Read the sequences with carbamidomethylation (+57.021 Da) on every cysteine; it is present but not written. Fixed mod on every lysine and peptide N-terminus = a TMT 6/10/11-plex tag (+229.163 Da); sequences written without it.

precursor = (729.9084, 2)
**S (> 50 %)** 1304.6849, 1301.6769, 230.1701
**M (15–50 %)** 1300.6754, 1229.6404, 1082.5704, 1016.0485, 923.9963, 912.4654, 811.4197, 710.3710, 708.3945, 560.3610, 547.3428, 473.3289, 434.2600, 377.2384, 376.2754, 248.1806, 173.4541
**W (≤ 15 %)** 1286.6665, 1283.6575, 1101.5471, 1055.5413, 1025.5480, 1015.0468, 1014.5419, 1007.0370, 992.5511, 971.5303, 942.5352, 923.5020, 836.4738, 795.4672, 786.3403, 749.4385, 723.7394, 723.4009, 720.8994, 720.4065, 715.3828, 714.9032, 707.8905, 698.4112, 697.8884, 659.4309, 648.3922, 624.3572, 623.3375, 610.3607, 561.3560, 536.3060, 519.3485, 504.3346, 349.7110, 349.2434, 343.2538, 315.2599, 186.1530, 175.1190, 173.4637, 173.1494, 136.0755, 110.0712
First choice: FGLTTSSCK (99%)
Elemental formula: C58[13C]8H109N13[15N]2O19S
Error: +4.7 ppm
Bond coverage: 8 of 8
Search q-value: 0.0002
Source protein: BTB/POZ domain-containing protein 16 (BTBD16, Q32M84)
Species: Homo sapiens
Precursor neutral mass: 1457.802 Da
Labelled peaks: [(230.17, "whole tag"), (1082.57, "y8"), (912.47, "y6"), (376.28, "y1"), (811.42, "y5"), (710.37, "y4"), (377.24, "b1"), (547.34, "b3"), (434.26, "b2"), (648.39, "b4"), (720.90, "p-H2O 2+"), (536.31, "y2"), (623.34, "y3"), (349.24, "a1"), (519.35, "a3"), (749.44, "b5"), (836.47, "b6"), (1025.55, "y7"), (923.50, "b7")]

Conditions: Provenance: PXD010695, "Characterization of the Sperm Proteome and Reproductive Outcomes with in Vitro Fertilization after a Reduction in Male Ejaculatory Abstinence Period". Sample source (organism): Homo sapiens. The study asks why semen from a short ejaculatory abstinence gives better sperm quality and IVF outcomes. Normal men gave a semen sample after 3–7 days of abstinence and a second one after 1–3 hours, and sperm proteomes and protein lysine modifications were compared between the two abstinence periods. Sample conditions: material: sperm from semen; clinical group: normal. The digesting enzyme was trypsin. The instrument in this experiment was Orbitrap Fusion; ions were fragmented by HCD.